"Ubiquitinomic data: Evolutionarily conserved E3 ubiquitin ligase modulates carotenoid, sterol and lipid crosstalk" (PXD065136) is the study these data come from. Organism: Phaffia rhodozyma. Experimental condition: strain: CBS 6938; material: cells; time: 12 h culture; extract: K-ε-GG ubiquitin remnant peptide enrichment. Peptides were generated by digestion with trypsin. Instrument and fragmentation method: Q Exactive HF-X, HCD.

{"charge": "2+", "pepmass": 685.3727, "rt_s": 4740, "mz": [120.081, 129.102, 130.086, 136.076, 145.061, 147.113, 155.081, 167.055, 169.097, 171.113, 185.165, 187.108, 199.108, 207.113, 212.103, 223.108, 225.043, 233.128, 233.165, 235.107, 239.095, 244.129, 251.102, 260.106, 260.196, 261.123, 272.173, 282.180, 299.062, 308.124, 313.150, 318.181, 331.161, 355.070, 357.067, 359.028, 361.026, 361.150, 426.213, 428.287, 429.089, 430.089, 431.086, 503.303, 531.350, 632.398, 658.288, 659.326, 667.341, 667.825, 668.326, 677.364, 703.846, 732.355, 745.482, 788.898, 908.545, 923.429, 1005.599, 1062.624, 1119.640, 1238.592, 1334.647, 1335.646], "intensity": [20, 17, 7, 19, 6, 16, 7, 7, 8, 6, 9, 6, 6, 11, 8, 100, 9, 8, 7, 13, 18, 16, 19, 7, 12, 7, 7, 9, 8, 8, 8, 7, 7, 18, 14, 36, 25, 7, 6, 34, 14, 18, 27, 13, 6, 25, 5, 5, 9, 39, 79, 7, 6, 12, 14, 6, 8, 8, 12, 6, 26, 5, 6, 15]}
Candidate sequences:
1. SYGGPYLTATVLK	99%
Modifications: none
Molecular formula: C64H100N14O19
Calculated mass: 1368.7289 Da
Mass error: +1.4 ppm
Matched intensity: 34%
Bond coverage: 9 of 12
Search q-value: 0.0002
From protein: Metal resistance protein ycf1 (A0A0F7SQ09)
Location: 347-359
Order not shown by the fragments: S1-Y2, A9-V11
Assigned peaks:
147.113 → y1
260.196 → y2
531.350 → y5
632.398 → y6
745.482 → y7
908.545 → y8
1005.599 → y9
503.303 → y9^2
1062.624 → y10
1119.640 → y11
251.102 → b2
308.124 → b3
129.102 → y1-18
130.086 → y1-17
223.108 → a2
212.103 → int GGP
136.076 → imm. Y
Probable co-eluting peptide: SGVSFIGAPGGSIMDKEC(cam)IK/3 at m/z 685.01, with b2 145.061, b3 244.129, b4 331.161, y5 677.364, y7 923.429, y12 1334.647